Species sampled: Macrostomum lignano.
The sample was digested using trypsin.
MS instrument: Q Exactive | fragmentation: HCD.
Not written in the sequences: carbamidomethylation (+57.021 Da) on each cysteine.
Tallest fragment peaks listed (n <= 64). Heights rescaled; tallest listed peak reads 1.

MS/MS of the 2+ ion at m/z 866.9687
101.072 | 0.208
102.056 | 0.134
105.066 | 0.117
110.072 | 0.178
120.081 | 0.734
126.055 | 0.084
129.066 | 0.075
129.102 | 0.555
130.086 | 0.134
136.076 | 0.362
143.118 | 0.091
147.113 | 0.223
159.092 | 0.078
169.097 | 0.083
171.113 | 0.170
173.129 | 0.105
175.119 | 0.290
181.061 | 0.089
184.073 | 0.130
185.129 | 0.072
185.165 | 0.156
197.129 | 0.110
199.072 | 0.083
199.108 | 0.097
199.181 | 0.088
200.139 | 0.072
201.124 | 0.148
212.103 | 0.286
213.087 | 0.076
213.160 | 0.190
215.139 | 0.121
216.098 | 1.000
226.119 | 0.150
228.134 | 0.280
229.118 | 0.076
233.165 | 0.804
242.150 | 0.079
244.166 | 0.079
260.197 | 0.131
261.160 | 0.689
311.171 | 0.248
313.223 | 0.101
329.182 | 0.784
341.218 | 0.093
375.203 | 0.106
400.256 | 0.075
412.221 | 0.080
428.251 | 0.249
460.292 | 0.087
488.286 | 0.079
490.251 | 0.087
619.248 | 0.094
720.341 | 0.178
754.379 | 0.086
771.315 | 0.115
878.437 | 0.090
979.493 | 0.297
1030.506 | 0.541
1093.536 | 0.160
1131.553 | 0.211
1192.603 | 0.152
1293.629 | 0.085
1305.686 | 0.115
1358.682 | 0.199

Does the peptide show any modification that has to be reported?
No modification to report.

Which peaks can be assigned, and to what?
Q immonium 101.072; F immonium 120.081; y1-H2O 129.102; y1-NH3 130.086; y1 147.113; b2-NH3 199.072; b2 216.098; b3-H2O 311.171; b3 329.182; internal-QLV 341.218; a4 400.256; b4 428.251; y8 2+ 490.251; y6 754.379; y8 979.493; y9 1093.536; y10 1192.603; y11 1305.686

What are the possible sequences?
SQLVIVNPQFMDLTK, 0.98

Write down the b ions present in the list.
b2, b3 and b4.

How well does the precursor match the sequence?
Compared with the calculated m/z (866.9687), the error amounts to -0.1 ppm.